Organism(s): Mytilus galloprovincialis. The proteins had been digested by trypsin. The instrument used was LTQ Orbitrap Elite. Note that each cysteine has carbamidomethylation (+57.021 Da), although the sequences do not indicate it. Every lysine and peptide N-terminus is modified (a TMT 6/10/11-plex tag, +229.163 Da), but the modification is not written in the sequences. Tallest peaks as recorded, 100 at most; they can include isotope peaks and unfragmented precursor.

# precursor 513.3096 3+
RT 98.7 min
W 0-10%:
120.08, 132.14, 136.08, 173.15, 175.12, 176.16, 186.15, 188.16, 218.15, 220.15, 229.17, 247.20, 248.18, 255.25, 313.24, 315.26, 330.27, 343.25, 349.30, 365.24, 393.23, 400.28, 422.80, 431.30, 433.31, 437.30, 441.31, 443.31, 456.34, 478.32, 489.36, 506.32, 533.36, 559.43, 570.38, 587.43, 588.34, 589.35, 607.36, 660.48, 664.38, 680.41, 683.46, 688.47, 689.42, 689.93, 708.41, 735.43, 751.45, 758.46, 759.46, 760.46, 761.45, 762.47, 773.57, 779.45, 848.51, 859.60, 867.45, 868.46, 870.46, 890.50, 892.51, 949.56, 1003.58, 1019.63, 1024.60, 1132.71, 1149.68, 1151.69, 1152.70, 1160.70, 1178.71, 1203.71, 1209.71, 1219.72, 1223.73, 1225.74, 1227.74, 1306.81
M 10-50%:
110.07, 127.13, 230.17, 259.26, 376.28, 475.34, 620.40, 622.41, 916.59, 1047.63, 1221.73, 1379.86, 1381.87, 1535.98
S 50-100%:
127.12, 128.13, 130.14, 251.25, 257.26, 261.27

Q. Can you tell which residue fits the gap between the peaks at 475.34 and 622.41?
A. The spacing of 147.07 matches phenylalanine (F), whose residue mass is 147.07.

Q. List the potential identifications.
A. YITTAHFVK
Certainty: 99%
Other candidates: none close

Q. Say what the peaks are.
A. y1+ = 376.28, y2+ = 475.34, y3+ = 622.41, y4+ = 759.46, b1+ = 393.23, b2+ = 506.32, b3+ = 607.36, b4+ = 708.41, b5+ = 779.45, b3-H2O+ = 589.35, a1+ = 365.24, a2+ = 478.32, a4+ = 680.41, a5+ = 751.45, imm(H) = 110.07, imm(F) = 120.08, imm(Y) = 136.08, whole tag = 230.17, reporter ion = 127.12, reporter ion = 127.13, reporter ion = 128.13, reporter ion = 130.14, y4+ M+1 = 760.46

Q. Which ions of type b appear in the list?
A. b1, b2, b3, b4 and b5.